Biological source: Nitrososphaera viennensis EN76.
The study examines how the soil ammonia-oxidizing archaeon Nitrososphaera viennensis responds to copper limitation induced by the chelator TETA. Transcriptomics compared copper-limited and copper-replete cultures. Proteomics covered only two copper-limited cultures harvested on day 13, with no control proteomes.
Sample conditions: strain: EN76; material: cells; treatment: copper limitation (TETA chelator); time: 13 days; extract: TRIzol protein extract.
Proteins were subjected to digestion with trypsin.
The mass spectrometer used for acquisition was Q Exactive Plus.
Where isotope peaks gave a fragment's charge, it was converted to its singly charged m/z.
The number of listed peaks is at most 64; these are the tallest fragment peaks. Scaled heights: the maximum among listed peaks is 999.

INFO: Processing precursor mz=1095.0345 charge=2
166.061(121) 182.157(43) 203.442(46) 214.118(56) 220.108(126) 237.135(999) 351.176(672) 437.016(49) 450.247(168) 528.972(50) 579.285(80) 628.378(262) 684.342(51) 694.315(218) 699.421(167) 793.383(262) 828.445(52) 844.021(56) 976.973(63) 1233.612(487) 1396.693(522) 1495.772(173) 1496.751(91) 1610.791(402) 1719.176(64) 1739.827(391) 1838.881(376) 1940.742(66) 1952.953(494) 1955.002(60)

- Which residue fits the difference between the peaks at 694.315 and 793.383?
  Spacing 99.068 -> valine (V), residue mass 99.068.

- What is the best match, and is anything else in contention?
  - VHNVEDVYGNFSEAPVERK, secure, 99%

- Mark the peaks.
  214.118 (int(NV)), 237.135 (b2), 351.176 (b3), 450.247 (b4), 579.285 (b5), 628.378 (y5), 694.315 (b6), 699.421 (y6), 793.383 (b7), 828.445 (y7), 976.973 (y17^2+), 1233.612 (y11), 1396.693 (y12), 1495.772 (y13), 1610.791 (y14), 1739.827 (y15), 1838.881 (y16), 1952.953 (y17)